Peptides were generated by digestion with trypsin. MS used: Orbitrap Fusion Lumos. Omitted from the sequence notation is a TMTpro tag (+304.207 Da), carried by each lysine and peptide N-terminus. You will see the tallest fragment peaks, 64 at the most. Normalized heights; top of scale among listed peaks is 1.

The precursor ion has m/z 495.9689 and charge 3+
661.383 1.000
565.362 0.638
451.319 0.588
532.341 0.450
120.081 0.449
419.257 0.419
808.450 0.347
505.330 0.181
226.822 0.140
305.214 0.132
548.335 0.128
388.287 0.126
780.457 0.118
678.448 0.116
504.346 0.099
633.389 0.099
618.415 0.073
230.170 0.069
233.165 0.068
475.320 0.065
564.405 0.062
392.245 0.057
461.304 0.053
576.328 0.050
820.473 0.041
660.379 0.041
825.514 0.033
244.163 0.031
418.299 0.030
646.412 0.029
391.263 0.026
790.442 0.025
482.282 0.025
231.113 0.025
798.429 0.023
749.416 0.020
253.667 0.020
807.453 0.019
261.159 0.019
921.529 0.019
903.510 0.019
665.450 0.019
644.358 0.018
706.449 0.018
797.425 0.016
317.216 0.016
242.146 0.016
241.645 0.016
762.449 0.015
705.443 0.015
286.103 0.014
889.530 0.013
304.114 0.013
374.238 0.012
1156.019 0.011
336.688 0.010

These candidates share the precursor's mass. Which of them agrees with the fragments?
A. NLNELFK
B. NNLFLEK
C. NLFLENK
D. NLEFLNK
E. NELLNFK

D: NLEFLNK.

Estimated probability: 0.98
Fragment assignments: b3 661.383; y2 565.362; y1 451.319; b2 532.341; F immonium 120.081; b1 419.257; b4 808.450; intact tag 305.214; y2-17 548.335; a4 780.457; y3 678.448; a2 504.346; a3 633.389; internal FL-28 233.165; y4 825.514; a1 391.263; b4-18 790.442; internal FL 261.159; b5 921.529; b3-17 644.358
Likely also present: SLLSDTLK (3+), giving b2 505.330; y2 564.405; b3 618.415; y3 665.450; b4 705.443; b5 820.473